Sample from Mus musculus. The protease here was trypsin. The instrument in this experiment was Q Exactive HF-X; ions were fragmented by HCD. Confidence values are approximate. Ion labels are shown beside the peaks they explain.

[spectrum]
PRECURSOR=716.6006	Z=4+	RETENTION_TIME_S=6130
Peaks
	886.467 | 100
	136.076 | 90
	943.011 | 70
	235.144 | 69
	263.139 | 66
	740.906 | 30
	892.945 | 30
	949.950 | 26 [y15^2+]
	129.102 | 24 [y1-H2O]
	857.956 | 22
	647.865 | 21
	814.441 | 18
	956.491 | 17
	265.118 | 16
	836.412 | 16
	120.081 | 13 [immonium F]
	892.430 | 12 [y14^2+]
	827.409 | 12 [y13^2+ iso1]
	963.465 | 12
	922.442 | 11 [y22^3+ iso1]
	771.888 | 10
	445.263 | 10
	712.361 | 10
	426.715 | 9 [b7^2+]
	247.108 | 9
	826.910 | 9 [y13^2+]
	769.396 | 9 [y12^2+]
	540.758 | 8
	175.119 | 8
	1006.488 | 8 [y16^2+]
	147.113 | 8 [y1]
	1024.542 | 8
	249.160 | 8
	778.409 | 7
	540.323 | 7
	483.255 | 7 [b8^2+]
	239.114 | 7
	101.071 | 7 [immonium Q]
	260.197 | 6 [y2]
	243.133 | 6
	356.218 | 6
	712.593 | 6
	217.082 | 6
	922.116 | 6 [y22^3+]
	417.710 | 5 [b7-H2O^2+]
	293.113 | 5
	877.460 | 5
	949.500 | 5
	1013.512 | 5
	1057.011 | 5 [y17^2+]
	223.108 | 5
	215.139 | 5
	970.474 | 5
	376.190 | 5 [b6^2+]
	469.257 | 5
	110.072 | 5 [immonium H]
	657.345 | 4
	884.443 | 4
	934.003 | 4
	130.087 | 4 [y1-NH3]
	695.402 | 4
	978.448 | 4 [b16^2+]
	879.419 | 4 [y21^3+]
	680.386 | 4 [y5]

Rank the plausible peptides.
VKEHQETLDMDNPRDFIDC[Carbamidomethyl]FLIK 99%

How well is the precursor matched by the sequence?
We calculate m/z 716.5993, so the error is +1.8 ppm.

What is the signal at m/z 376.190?
At m/z 376.190 the ion is b6^2+, which denotes the first 6 residues (VKEHQE), charge 2+.